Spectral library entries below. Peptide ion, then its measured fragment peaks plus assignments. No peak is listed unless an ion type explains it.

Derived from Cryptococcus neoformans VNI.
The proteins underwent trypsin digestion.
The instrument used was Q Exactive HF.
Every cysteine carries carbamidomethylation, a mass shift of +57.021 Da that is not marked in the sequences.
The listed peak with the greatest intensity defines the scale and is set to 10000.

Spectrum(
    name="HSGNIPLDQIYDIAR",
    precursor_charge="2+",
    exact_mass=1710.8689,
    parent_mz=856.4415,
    masses=[509.246,492.220,491.234,481.251,396.162,372.188,359.240,357.177,282.119,259.103,246.156,225.098,175.119,136.076,110.071,101.071,87.056,86.097,70.066],
    heights=[10000,526,663,2947,2018,564,2659,586,429,537,579,7222,676,456,4268,598,1085,2487,1567],
    annotation=["b_5","b_5-NH3","b_5-H2O","a_5","b_4","int(SGNI)","y_3","int(LDQ)","b_3","int(SGN)","y_2","b_2","y_1","imm(Y)","imm(H)","imm(Q)","imm(N)","imm(L/I)","imm(P)"]
)
ID confidence: near certain, 99%